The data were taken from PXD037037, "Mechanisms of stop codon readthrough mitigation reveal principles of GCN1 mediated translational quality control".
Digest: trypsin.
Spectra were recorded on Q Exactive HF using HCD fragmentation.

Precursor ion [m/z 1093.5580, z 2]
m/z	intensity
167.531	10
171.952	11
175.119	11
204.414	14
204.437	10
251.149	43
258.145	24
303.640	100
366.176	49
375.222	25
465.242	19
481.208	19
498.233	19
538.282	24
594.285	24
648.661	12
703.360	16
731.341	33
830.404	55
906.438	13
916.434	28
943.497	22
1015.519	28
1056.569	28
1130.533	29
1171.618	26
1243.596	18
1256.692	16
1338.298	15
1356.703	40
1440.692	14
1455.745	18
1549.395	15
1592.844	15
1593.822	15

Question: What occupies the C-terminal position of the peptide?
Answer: K = lysine.

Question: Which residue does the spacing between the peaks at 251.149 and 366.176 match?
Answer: gap=115.027; residue=aspartate (D); residue mass=115.027

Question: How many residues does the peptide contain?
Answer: 19 residues.

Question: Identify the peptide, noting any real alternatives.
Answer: LHDVEHVLIDVGTGYYVEK, 0.99

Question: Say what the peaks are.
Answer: b7 830.404, b3 366.176, b2 251.149, y12 1356.703, b6 731.341, y10 1130.533, b9 1056.569, y9 1015.519, y8 916.434, b10 1171.618, y3 375.222, b5 594.285, y4 538.282, y2-H2O 258.145, b8 943.497, b4 465.242, y11 1243.596, y13 1455.745, y14 1592.844, b16²⁺ 906.438